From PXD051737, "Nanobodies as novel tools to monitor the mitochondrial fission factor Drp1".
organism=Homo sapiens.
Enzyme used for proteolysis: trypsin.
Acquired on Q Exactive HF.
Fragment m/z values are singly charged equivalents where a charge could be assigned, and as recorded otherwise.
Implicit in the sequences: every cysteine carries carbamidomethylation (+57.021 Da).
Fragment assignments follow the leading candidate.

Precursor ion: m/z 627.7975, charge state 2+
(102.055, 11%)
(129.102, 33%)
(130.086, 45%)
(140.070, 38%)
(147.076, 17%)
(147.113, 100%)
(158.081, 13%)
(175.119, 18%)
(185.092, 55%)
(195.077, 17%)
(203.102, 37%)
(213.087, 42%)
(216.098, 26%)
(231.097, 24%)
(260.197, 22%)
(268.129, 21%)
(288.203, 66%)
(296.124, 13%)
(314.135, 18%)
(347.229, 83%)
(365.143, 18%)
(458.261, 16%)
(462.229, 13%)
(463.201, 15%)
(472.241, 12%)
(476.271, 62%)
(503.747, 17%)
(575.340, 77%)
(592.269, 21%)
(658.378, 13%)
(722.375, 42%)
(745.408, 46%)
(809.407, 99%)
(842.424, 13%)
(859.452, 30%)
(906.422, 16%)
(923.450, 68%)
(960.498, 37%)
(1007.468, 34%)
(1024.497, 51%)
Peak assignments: y1+ +K = 147.113, y2+ +I = 260.197, y3+ +S = 347.229, y4+ +E = 476.271, y5+ +V = 575.340, y6+ +M[+15.9949] = 722.375, y7+ +S = 809.407, y8+ +N = 923.450, y8++ = 462.229, y9+ +T = 1024.497, b2+ +ET = 231.097, y1-H2O+ = 129.102, y1-NH3+ = 130.086, y4-H2O+ = 458.261, y6-CH4SO+ = 658.378, y7-CH4SO+ = 745.408, y8-CH4SO+ = 859.452, y8-NH3+ = 906.422, y9-CH4SO+ = 960.498, y9-NH3+ = 1007.468, y9-H2O++ = 503.747, b2-H2O+ = 213.087, b3-H2O+ = 314.135, a1+ = 102.055, a2+ = 203.102, int. TN = 216.098
Leading candidate: ETTNSM[+15.9949]VESIK
Probability correct: 0.99
PTMs: oxidation on M6
Formula: C50H87N13O22S
Monoisotopic mass: 1253.5809 Da
Bond coverage: 9 of 10
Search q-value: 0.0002
Protein's organism: Homo sapiens
Residues whose order the peaks leave open: E1-T2